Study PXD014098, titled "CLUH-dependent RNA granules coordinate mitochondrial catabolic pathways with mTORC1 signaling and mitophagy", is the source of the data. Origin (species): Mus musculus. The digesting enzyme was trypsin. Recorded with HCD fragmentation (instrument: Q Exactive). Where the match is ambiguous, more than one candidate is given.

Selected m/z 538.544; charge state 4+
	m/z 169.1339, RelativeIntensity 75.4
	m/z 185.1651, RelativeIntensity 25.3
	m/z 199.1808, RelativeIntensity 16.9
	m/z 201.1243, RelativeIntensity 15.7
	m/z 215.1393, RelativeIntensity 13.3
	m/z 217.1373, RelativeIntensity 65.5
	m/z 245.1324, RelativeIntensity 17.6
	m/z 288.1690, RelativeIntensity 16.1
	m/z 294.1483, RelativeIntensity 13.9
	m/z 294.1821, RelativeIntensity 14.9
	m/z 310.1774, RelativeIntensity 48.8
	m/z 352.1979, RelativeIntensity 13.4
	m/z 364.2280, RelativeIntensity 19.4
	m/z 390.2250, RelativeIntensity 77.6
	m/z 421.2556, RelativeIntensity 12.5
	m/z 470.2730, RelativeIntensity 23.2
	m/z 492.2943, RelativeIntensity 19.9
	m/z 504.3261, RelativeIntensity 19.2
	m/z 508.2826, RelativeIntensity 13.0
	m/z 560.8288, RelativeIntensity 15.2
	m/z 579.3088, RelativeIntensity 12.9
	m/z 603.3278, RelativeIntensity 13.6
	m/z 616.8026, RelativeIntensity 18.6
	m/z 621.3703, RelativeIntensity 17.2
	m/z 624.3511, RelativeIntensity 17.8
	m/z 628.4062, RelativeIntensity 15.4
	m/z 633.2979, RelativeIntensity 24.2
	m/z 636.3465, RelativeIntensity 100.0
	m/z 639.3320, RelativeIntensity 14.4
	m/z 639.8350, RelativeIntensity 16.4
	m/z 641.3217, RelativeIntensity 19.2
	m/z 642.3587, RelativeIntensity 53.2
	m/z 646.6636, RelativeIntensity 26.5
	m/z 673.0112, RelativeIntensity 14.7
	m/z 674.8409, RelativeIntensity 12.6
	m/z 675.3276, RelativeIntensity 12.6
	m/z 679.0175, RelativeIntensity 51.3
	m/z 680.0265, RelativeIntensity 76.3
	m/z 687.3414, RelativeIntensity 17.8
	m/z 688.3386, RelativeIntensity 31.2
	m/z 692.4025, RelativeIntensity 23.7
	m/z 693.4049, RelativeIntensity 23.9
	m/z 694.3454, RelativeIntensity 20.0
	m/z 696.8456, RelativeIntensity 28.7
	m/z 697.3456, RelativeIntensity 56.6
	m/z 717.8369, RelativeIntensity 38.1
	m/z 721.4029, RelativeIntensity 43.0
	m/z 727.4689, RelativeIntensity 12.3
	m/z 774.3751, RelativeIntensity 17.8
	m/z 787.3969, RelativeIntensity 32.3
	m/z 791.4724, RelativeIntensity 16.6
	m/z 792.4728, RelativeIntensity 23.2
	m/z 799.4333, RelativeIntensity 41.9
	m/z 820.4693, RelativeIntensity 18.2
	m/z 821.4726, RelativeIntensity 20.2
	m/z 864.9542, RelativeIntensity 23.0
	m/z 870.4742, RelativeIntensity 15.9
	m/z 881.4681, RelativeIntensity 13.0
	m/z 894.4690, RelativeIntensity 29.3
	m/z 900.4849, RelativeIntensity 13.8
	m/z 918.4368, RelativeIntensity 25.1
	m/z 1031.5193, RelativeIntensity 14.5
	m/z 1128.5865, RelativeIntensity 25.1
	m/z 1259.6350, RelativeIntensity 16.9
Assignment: IMVSRSELDLLDIRAEYK 90%
Mods: none
Theoretical neutral mass: 2150.1405 Da
Species: Mus musculus
Measured neutral mass: 2150.147 Da
Order taken from the database: S4-D9, I13-E16, Y17-K18
Marked peaks:
	m/z 169.1339, RelativeIntensity 75.4, annotation n/a
	m/z 185.1651, RelativeIntensity 25.3, annotation n/a
	m/z 199.1808, RelativeIntensity 16.9, annotation n/a
	m/z 201.1243, RelativeIntensity 15.7, annotation n/a
	m/z 215.1393, RelativeIntensity 13.3, annotation n/a
	m/z 217.1373, RelativeIntensity 65.5, annotation a2
	m/z 245.1324, RelativeIntensity 17.6, annotation b2
	m/z 288.1690, RelativeIntensity 16.1, annotation n/a
	m/z 294.1483, RelativeIntensity 13.9, annotation n/a
	m/z 294.1821, RelativeIntensity 14.9, annotation n/a
	m/z 310.1774, RelativeIntensity 48.8, annotation y2
	m/z 352.1979, RelativeIntensity 13.4, annotation n/a
	m/z 364.2280, RelativeIntensity 19.4, annotation n/a
	m/z 390.2250, RelativeIntensity 77.6, annotation y6²⁺
	m/z 421.2556, RelativeIntensity 12.5, annotation n/a
	m/z 470.2730, RelativeIntensity 23.2, annotation int(IRAE)
	m/z 492.2943, RelativeIntensity 19.9, annotation n/a
	m/z 504.3261, RelativeIntensity 19.2, annotation n/a
	m/z 508.2826, RelativeIntensity 13.0, annotation n/a
	m/z 560.8288, RelativeIntensity 15.2, annotation y9²⁺
	m/z 579.3088, RelativeIntensity 12.9, annotation n/a
	m/z 603.3278, RelativeIntensity 13.6, annotation y15³⁺
	m/z 616.8026, RelativeIntensity 18.6, annotation n/a
	m/z 621.3703, RelativeIntensity 17.2, annotation n/a
	m/z 624.3511, RelativeIntensity 17.8, annotation n/a
	m/z 628.4062, RelativeIntensity 15.4, annotation n/a
	m/z 633.2979, RelativeIntensity 24.2, annotation n/a
	m/z 636.3465, RelativeIntensity 100.0, annotation y16³⁺
	m/z 639.3320, RelativeIntensity 14.4, annotation n/a
	m/z 639.8350, RelativeIntensity 16.4, annotation n/a
	m/z 641.3217, RelativeIntensity 19.2, annotation n/a
	m/z 642.3587, RelativeIntensity 53.2, annotation n/a
	m/z 646.6636, RelativeIntensity 26.5, annotation n/a
	m/z 673.0112, RelativeIntensity 14.7, annotation n/a
	m/z 674.8409, RelativeIntensity 12.6, annotation n/a
	m/z 675.3276, RelativeIntensity 12.6, annotation n/a
	m/z 679.0175, RelativeIntensity 51.3, annotation n/a
	m/z 680.0265, RelativeIntensity 76.3, annotation y17³⁺
	m/z 687.3414, RelativeIntensity 17.8, annotation n/a
	m/z 688.3386, RelativeIntensity 31.2, annotation n/a
	m/z 692.4025, RelativeIntensity 23.7, annotation n/a
	m/z 693.4049, RelativeIntensity 23.9, annotation n/a
	m/z 694.3454, RelativeIntensity 20.0, annotation n/a
	m/z 696.8456, RelativeIntensity 28.7, annotation n/a
	m/z 697.3456, RelativeIntensity 56.6, annotation n/a
	m/z 717.8369, RelativeIntensity 38.1, annotation n/a
	m/z 721.4029, RelativeIntensity 43.0, annotation n/a
	m/z 727.4689, RelativeIntensity 12.3, annotation n/a
	m/z 774.3751, RelativeIntensity 17.8, annotation n/a
	m/z 787.3969, RelativeIntensity 32.3, annotation n/a
	m/z 791.4724, RelativeIntensity 16.6, annotation n/a
	m/z 792.4728, RelativeIntensity 23.2, annotation n/a
	m/z 799.4333, RelativeIntensity 41.9, annotation n/a
	m/z 820.4693, RelativeIntensity 18.2, annotation n/a
	m/z 821.4726, RelativeIntensity 20.2, annotation n/a
	m/z 864.9542, RelativeIntensity 23.0, annotation n/a
	m/z 870.4742, RelativeIntensity 15.9, annotation n/a
	m/z 881.4681, RelativeIntensity 13.0, annotation n/a
	m/z 894.4690, RelativeIntensity 29.3, annotation y7
	m/z 900.4849, RelativeIntensity 13.8, annotation n/a
	m/z 918.4368, RelativeIntensity 25.1, annotation n/a
	m/z 1031.5193, RelativeIntensity 14.5, annotation b9
	m/z 1128.5865, RelativeIntensity 25.1, annotation n/a
	m/z 1259.6350, RelativeIntensity 16.9, annotation n/a